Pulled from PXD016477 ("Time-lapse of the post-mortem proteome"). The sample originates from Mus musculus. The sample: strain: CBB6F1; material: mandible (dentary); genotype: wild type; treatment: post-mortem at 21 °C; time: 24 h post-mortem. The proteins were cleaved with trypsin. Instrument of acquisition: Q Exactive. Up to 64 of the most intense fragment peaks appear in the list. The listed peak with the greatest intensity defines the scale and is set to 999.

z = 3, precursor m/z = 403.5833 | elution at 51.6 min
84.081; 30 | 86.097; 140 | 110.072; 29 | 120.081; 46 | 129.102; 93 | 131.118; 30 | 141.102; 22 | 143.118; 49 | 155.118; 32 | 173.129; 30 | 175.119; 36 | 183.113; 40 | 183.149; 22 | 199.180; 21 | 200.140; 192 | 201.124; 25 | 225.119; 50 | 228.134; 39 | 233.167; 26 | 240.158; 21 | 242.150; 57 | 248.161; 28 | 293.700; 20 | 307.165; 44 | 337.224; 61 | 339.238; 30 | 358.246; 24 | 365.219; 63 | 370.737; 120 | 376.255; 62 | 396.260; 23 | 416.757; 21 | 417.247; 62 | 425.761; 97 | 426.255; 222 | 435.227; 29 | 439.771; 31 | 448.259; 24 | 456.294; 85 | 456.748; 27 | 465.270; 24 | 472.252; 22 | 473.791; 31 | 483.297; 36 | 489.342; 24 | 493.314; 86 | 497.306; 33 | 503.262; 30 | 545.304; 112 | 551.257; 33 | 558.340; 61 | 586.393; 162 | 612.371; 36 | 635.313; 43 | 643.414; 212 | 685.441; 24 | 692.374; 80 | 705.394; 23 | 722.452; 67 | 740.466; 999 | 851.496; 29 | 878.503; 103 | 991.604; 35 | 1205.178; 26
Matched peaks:
immonium K-NH3	84.08
immonium L/I	86.10
y1-H2O	129.10
a2	200.14
b2	228.13
int. IQ	242.15
y2	248.16
y5++	293.70
int. PIK	339.24
y3-H2O	358.25
int. PGPI	365.22
y7++	370.74
y3	376.26
int. GPIK	396.26
y8-H2O++	425.76
y8-NH3++	426.26
y4	489.34
int. PGPIK	493.31
y5	586.39
y6	643.41
y7-H2O	722.45
y7	740.47
y8-NH3	851.50
Assignment: NIIQPGPIKTK, very high
PTMs: none; Precursor error: -0.6 ppm; Share of listed intensity explained: 64%; Bonds covered: 7 of 10; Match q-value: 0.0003; Source protein: 2,4-dienoyl-CoA reductase [(3E)-enoyl-CoA-producing], mitochondrial (Decr1, Q9CQ62); Position in protein: 236-246; Species: Mus musculus; Measured neutral mass: 1207.728 Da; Order not shown by the fragments: N1-I2, I3-Q4, T10-K11